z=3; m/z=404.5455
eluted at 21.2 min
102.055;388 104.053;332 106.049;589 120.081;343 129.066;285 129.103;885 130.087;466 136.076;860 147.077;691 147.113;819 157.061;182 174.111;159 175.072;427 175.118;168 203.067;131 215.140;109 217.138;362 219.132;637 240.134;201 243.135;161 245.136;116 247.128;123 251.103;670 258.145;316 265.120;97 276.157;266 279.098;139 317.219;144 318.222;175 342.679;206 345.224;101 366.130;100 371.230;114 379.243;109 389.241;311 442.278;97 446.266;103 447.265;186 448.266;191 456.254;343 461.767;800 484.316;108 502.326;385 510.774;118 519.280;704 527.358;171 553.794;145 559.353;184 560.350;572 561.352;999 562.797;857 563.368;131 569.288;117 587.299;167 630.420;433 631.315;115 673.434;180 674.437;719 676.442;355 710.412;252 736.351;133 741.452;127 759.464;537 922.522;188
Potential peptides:
#1 SSDYEKLLEK (prob. 50%)
#2 SSDYEKILEK (prob. 50%)
Observed mass: 1210.615 Da
Peak assignments for the first candidate:
129.103	y(1)-H2O
136.076	imm Y
562.797	y(9)(2+)
147.113	y(1)
461.767	y(7)(2+)
519.280	y(8)(2+)
147.077	a(2)
251.103	internal-DY-CO
759.464	y(6)
130.087	y(1)-NH3
630.420	y(5)
175.072	b(2)
102.055	imm E
502.326	y(4)
258.145	y(2)-H2O
389.241	y(3)
276.157	y(2)
922.522	y(7)
157.061	b(2)-H2O
243.135	internal-LE
553.794	y(9)-H2O(2+)
279.098	internal-DY
203.067	internal-SD
741.452	y(6)-H2O
371.230	y(3)-H2O
215.140	internal-LE-CO
484.316	y(4)-H2O
366.130	internal-SDY

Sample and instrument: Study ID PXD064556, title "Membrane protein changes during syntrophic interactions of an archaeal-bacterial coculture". Species in the dataset: Nitratidesulfovibrio vulgaris str. Hildenborough and Methanococcus maripaludis S2. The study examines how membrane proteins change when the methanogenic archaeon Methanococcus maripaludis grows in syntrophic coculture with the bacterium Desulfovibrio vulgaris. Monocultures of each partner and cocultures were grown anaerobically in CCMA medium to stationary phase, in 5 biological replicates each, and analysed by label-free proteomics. Sample details: treatment: monoculture; material: whole cells; medium: CCMA medium, anaerobic, 37 °C; time: stationary phase. Proteolysis was carried out with trypsin. These are HCD spectra acquired on Orbitrap Exploris 480.